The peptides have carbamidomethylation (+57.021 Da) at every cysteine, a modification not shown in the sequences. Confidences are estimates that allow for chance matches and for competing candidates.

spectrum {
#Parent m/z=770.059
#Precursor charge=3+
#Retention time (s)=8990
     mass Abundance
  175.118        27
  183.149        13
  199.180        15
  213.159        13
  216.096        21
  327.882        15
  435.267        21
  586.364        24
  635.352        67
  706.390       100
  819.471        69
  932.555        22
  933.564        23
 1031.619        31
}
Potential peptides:
#1 SQDSEVGDGTTTVVLLAAEFLR (highly likely)
Chemical formula: C99H162N26O37 | Cleavages seen: 8 of 21 | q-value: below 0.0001 | Neutral mass: 2307.155 Da | Order not shown by the fragments: S1-Q2, D3-V13, A18-E19, F20-L21
Annotated peaks: y1 at 175.118; y3 at 435.267; y5 at 635.352; y6 at 706.390; y7 at 819.471; y8 at 932.555; y9 at 1031.619; b2 at 216.096; int. VL at 213.159; y8 13C at 933.564

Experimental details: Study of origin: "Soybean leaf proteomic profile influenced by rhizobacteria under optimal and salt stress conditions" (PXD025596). Sample species: Glycine max. Conditions of this sample: material: leaf; setting: growth chamber, vermiculite; time: 28 days after planting. Enzyme used for proteolysis: trypsin. The mass spectrometer was Q Exactive HF.